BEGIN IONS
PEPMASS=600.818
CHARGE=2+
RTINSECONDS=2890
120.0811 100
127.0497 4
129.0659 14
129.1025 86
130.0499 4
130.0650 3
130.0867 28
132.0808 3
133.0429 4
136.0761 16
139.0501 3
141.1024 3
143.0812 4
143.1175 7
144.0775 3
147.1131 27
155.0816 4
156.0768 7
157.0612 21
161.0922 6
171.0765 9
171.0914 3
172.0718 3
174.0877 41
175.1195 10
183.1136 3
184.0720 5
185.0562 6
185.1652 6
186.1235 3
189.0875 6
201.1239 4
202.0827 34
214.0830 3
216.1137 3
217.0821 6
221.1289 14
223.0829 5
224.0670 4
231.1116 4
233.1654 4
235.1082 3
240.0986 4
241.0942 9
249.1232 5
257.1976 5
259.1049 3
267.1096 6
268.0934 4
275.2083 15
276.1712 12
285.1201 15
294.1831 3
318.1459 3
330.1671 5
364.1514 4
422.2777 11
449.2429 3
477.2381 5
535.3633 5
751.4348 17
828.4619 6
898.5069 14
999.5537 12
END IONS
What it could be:
- NSTFSEIFKK, 0.99
Chemical formula: C55H85N13O17; Calculated monoisotopic mass: 1199.6186 Da; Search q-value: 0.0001; Protein: Transketolase (TKT, P29401); Location: 344-353; Residues whose order the peaks leave open: N1-S2, S5-E6
Fragment matches: immonium F (120.0811); y1-H2O (129.1025); y1-NH3 (130.0867); y1 (147.1131); int(ST-CO) (161.0922); int(ST-H2O) (171.0765); a2 (174.0877); b2-H2O (184.0720); b2-NH3 (185.0562); int(ST) (189.0875); b2 (202.0827); int(SE) (217.0821); int(TF-CO) (221.1289); int(TF-H2O) (231.1116); int(FS) (235.1082); int(TF) (249.1232); y2-H2O (257.1976); y2 (275.2083); int(FK) (276.1712); b3-H2O (285.1201); int(SEI) (330.1671); int(FSE) (364.1514); y3 (422.2777); int(FSEI) (477.2381); y4 (535.3633); y6 (751.4348); y7 (898.5069); y8 (999.5537)

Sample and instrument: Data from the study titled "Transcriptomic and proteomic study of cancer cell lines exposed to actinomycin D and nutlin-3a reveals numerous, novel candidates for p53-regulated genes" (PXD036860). Sample organism: Homo sapiens. Experimental condition: strain: A549; time: 48 h; medium: DMEM + 10% FBS 24 h, then serum-free DMEM 24 h. Proteolysis: trypsin. Data were collected with HCD fragmentation on Q Exactive.